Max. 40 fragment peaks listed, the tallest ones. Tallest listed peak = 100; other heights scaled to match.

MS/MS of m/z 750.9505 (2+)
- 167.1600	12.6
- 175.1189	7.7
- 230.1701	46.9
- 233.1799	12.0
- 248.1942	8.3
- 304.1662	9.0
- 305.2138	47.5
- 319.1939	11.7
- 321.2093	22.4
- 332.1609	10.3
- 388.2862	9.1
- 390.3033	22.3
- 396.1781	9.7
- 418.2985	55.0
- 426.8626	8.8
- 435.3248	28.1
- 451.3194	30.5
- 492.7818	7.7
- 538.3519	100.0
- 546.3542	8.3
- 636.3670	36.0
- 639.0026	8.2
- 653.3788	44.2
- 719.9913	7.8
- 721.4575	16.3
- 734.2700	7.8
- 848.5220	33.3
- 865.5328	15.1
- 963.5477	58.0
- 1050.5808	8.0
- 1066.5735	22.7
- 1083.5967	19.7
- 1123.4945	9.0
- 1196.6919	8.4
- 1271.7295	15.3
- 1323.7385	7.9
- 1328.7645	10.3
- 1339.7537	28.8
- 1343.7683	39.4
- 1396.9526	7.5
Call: [+304.2071]-IW[+31.9898]LVDSK[+304.2071] (strong, 90%)
Intensity explained: 61%
Backbone bonds with an ion: 5 of 6
Protein match: NADP-dependent malic enzyme (Me1, P06801)
Organism: Mus musculus
Measured neutral mass: 1499.886 Da
Residues the ladder does not order: L3-V4
Fragment annotation: 304.17 is W[+31.9898]L-CO internal, 305.21 is intact tag, 332.16 is W[+31.9898]L internal, 390.30 is a(1), 418.30 is b(1), 451.32 is y(1), 538.35 is y(2), 636.37 is b(2), 653.38 is y(3), 721.46 is a(3), 848.52 is b(4), 865.53 is y(5), 963.55 is b(5), 1050.58 is b(6), 1066.57 is y(6)-NH3, 1083.60 is y(6)

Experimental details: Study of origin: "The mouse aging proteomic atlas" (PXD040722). The sample comes from Mus musculus. Experimental condition: strain: C57BL/6J; genotype: wild type; mixed in run: ages 6, 15, 24 and 30 months. Protein cleavage by trypsin. Instrument of acquisition: Orbitrap Fusion Lumos.